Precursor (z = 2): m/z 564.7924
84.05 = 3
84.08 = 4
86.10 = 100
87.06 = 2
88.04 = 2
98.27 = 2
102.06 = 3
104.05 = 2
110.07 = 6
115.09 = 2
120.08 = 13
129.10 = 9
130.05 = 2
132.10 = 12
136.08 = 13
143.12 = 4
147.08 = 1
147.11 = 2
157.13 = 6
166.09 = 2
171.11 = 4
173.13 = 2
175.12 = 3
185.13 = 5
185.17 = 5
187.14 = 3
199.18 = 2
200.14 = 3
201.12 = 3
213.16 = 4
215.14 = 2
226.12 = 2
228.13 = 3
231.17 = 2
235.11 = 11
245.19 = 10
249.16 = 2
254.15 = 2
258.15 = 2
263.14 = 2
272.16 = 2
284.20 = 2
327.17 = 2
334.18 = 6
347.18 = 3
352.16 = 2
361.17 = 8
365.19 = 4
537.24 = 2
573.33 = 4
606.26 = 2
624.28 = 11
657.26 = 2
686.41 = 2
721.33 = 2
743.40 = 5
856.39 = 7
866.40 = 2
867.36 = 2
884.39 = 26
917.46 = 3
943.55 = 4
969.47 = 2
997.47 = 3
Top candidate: NLHGDSPYLI
Posterior probability: 0.99
Lower-ranked matches: -
Error: +8.1 ppm
Share of listed intensity explained: 58%
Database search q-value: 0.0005
Termini: one end was not made by the enzyme
Order not fixed by the main ion series: N1-L2, G4-D5
Peak identities: 86.10 L/I immonium, 87.06 a1, 88.04 D immonium, 110.07 H immonium, 132.10 y1, 136.08 Y immonium, 200.14 a2, 228.13 b2, 245.19 y2, 352.16 b7-H2O 2+, 361.17 b7 2+, 365.19 b3, 537.24 b5, 606.26 b6-H2O, 624.28 b6, 721.33 b7, 867.36 b8-NH3, 884.39 b8, 997.47 b9

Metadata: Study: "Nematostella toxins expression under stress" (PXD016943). The biological material was derived from Nematostella vectensis. Three female polyps per tube frozen in liquid nitrogen, lysed in 8 M urea/400 mM ammonium bicarbonate, centrifuged, BCA assay; 10 µg protein analysed by LC-MS/MS on Q Exactive Plus, label-free quantification, technical triplicates. Recorded for this sample: material: whole polyps (3 females pooled); strain: North Carolina population; treatment: control (20 °C, normal conditions). The peptides come from proteins digested with trypsin. Fragmentation was carried out by HCD.